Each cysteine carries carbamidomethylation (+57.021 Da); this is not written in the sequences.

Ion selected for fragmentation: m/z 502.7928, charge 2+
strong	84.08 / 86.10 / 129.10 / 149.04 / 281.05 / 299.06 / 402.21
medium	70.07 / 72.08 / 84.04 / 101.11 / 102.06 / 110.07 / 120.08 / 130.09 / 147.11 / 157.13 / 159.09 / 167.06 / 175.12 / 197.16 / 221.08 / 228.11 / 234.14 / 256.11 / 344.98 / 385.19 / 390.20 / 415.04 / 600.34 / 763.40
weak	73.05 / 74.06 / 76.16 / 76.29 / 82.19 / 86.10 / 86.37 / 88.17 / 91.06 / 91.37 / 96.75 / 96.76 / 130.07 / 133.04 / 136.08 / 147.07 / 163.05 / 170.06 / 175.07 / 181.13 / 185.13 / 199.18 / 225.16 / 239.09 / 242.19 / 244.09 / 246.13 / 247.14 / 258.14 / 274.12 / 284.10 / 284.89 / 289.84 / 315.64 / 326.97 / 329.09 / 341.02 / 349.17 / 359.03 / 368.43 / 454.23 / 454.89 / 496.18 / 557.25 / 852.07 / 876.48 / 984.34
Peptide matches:
  KIYPINEK (prob. 0.98)
Chemical formula: C47H77N11O13
Calculated monoisotopic mass: 1003.5702 Da
Explained intensity: 47%
Backbone bonds with an ion: 5 of 7
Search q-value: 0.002
Protein: GrpE protein homolog (TRIADDRAFT_21754, B3RNA7)
Position in protein: 136-143
Neutral mass: 1003.571 Da
Peak assignments: 147.11 [y1], 390.20 [y3], 600.34 [y5], 763.40 [y6], 876.48 [y7], 242.19 [b2], 129.10 [y1-H2O], 130.09 [y1-NH3], 258.14 [y2-H2O], 225.16 [b2-NH3], 101.11 [a1], 454.23 [int PINE], 70.07 [imm. P], 84.04 [imm. E-H2O], 84.08 [imm. K-NH3], 86.10 [imm. L/I], 102.06 [imm. E], 136.08 [imm. Y]

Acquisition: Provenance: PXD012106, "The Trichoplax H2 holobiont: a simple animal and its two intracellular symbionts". In terms of species, the sample is from Trichoplax sp. H2. The protein sample was treated with trypsin for digestion. Acquisition details: instrument Q Exactive, fragmentation HCD.